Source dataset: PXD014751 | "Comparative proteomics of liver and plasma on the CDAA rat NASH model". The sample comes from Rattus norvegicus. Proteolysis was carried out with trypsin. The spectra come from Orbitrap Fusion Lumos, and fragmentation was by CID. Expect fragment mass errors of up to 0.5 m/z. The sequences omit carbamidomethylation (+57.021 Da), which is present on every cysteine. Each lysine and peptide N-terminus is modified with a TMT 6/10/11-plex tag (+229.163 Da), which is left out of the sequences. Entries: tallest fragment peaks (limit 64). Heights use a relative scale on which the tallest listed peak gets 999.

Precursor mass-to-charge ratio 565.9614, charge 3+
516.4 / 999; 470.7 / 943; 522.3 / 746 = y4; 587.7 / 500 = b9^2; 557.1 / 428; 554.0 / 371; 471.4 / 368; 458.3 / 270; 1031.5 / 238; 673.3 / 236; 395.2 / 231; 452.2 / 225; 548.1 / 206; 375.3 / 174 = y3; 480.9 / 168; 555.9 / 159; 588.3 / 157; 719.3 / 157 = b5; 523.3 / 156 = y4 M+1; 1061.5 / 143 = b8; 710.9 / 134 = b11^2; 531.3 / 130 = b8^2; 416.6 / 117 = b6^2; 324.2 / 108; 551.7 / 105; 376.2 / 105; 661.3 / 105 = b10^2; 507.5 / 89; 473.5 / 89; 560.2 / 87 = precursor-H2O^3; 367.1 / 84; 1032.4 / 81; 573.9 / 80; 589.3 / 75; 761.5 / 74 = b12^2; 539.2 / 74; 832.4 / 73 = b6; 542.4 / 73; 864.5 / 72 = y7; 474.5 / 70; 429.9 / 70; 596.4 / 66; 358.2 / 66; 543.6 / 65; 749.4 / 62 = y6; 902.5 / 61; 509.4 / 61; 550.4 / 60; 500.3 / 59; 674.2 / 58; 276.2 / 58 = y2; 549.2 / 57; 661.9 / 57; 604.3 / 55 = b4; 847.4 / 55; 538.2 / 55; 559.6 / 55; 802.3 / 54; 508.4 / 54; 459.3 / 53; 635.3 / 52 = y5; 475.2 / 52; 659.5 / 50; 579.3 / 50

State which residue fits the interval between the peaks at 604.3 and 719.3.
The two peaks differ by 115.0; this matches aspartate (D), residue mass 115.0.

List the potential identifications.
1. TGSEDLDNIFVTR | confident, 99%